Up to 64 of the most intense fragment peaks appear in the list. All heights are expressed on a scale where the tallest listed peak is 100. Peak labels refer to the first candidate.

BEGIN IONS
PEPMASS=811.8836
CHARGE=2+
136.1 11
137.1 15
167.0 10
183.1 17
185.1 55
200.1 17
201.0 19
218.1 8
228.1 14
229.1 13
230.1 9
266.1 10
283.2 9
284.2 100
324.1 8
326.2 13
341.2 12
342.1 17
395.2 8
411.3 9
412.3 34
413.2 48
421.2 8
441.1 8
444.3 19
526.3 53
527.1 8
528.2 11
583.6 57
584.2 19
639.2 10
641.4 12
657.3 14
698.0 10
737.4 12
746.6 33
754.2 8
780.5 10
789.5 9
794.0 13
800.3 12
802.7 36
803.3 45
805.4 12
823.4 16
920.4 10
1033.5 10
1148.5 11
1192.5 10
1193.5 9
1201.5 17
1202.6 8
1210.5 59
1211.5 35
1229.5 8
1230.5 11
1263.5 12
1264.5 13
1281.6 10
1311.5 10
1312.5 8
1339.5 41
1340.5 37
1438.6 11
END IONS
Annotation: 185.1 y1 | 284.2 y2 | 413.2 y3 | 528.2 y4 | 657.3 y5 | 823.4 y6 | 412.3 y6 2+ | 526.3 y8 2+ | 583.6 y9 2+ | 1281.6 y10 | 641.4 y10 2+ | 698.0 y11 2+ | 746.6 y12 2+ | 229.1 b2 | 342.1 b3 | 800.3 b7 | 1210.5 b10 | 1339.5 b11 | 1438.6 b12 | 167.0 y1-H2O | 266.1 y2-H2O | 395.2 y3-H2O | 639.2 y5-H2O | 805.4 y6-H2O | 920.4 y7-H2O | 1033.5 y8-H2O | 1148.5 y9-H2O | 324.1 b3-H2O | 1192.5 b10-H2O | 201.0 a2 | 802.7 prec-H2O 2+ | 1193.5 b10-H2O M+1 | 1211.5 b10 M+1 | 1340.5 b11 M+1
Best hit: MPLDDLDR[Label:13C(6)15N(4)]EDEVR[Label:13C(6)15N(4)] (secure, 99%)
Theoretical neutral mass: 1621.7521 Da
Intensity explained: 69%
Backbone bonds with an ion: 11 of 12
Species: Homo sapiens

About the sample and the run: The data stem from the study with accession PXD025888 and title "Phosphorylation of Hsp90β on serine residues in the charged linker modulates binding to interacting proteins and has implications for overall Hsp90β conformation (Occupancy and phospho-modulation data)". Species of origin: Homo sapiens. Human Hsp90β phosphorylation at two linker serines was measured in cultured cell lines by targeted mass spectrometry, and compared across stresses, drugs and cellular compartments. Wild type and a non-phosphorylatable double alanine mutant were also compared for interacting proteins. The instrument in this experiment was Orbitrap Fusion. Fragments were measured at unit resolution, so match them within 0.5 m/z.